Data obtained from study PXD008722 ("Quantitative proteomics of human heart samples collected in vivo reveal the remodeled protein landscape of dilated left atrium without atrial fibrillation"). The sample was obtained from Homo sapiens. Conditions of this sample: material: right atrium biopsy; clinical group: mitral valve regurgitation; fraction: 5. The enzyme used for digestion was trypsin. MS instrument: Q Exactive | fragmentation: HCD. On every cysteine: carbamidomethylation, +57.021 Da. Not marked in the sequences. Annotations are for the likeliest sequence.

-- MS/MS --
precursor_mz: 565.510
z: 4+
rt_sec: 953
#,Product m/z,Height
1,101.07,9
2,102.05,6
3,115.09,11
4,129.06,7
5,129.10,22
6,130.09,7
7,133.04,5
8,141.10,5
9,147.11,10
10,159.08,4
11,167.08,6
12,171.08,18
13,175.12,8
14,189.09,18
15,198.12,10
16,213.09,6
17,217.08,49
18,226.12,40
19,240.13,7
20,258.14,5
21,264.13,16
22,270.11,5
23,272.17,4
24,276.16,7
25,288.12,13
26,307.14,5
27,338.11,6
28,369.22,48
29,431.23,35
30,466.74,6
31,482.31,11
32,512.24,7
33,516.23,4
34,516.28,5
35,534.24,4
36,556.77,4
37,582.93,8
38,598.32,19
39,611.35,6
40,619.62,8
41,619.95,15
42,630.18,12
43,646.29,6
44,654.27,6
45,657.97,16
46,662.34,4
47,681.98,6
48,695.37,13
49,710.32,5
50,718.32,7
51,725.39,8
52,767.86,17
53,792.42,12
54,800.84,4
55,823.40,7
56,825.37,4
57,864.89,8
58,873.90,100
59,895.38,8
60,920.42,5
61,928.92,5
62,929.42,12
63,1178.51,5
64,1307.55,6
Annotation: 147.11 [y1]; 276.16 [y2]; 534.24 [y4]; 662.34 [y5]; 920.42 [y7]; 1178.51 [y9]; 1307.55 [y10]; 654.27 [y10^2+]; 718.32 [y11^2+]; 767.86 [y12^2+]; 512.24 [y12^3+]; 825.37 [y13^2+]; 873.90 [y14^2+]; 582.93 [y14^3+]; 657.97 [y16^3+]; 217.08 [b2]; 288.12 [b3]; 129.10 [y1-18]; 130.09 [y1-17]; 258.14 [y2-18]; 516.23 [y4-18]; 864.89 [y14-18^2+]; 928.92 [y15-18^2+]; 929.42 [y15-17^2+]; 270.11 [b3-18]; 189.09 [a2]; 198.12 [internal-PQ-28]; 213.09 [internal-PD]; 226.12 [internal-PQ]; 101.07 [imm. Q]; 102.05 [imm. E]
Interpretation: TDAPQPDVKEEEEEKEEEK
Est. probability: 99%
Formula: C93H147N23O42; Calculated monoisotopic mass: 2258.0074 Da; Explained intensity: 56%; Backbone bonds with an ion: 13 of 18; Organism: Homo sapiens; Neutral mass: 2258.011 Da; Order taken from the database: T1-D2, P4-Q5